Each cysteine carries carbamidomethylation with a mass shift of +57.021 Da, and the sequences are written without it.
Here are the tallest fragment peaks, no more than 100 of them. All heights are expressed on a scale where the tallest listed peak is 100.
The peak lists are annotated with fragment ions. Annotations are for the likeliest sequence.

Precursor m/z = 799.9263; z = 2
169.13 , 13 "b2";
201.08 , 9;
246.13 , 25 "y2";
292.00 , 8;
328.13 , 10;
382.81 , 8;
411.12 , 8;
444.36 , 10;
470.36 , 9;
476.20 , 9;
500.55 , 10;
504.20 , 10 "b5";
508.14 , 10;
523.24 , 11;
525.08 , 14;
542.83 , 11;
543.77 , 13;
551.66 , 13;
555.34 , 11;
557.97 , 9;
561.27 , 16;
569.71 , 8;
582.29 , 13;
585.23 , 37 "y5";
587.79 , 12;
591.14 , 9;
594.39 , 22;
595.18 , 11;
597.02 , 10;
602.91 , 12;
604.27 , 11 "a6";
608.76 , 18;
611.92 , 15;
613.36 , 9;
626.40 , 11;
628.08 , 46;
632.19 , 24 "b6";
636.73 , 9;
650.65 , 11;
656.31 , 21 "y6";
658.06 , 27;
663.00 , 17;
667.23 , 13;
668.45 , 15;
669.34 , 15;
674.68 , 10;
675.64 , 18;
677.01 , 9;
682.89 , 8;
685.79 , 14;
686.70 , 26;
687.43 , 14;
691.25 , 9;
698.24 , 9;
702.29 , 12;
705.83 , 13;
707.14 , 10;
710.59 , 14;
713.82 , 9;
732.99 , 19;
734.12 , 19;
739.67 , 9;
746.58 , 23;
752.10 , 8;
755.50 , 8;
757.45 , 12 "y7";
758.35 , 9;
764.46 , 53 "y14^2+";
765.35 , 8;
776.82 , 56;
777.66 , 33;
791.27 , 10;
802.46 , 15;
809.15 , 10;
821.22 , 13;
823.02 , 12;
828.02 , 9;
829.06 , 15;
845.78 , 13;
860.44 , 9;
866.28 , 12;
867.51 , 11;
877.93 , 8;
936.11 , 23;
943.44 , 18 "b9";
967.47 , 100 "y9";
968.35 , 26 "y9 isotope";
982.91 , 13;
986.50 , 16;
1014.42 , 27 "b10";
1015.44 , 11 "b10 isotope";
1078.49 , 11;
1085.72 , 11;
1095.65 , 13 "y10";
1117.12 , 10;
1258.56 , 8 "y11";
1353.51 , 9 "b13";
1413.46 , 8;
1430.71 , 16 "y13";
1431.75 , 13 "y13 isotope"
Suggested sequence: APN(+0.98)GYQPLTAPIEVK
Match confidence: 98%
Modified residues: deamidation on N3; Elemental formula: C73H115N17O23; Precursor mass error: +1.8 ppm; Explained intensity: 29%; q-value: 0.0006; From protein: LPXTG-motif cell wall anchor domain protein (HMPREF0389_01336, D6GT98); Residues the ladder does not order: N3-G4, P7-L8, P11-E13, V14-K15

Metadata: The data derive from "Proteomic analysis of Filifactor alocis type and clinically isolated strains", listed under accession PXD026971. Organism: Filifactor alocis. The sample: material: cells; medium: fastidious anaerobe agar; time: 3 days; extract: tryptic digest (PreOmics iST). The digest was prepared with trypsin. MS/MS on Orbitrap Fusion, fragmentation by HCD. The fragment scans are low resolution (about ±0.5 m/z).